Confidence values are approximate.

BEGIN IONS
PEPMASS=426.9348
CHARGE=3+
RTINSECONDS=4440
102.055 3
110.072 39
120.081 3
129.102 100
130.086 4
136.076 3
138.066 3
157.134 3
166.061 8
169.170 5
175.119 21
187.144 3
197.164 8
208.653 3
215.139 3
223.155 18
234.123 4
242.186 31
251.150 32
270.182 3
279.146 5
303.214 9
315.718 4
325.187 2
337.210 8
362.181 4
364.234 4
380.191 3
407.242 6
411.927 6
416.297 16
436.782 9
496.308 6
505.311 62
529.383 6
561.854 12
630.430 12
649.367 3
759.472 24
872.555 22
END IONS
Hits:
1. [Carbamidomethyl]-VIHLETLLKR (0.80)
Precursor neutral mass: 1277.783 Da
Matched peaks: 175.119 y1, 303.214 y2, 416.297 y3, 208.653 y3 2+, 529.383 y4, 630.430 y5, 315.718 y5 2+, 759.472 y6, 872.555 y7, 436.782 y7 2+, 505.311 y8 2+, 337.210 y8 3+, 561.854 y9 2+, 270.182 b2, 407.242 b3, 649.367 b5, 325.187 b5 2+, 496.308 y8-H2O 2+, 129.102 a1, 242.186 a2, 187.144 int. TL-CO, 215.139 int. TL, 223.155 int. IH-CO, 251.150 int. IH, 362.181 int. HLE-H2O, 364.234 int. IHL, 380.191 int. HLE, 102.055 imm E, 110.072 imm H

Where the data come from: Organism(s): Nematostella vectensis. Digestion was done with trypsin. For these measurements the instrument was Q Exactive and fragmentation was done by HCD.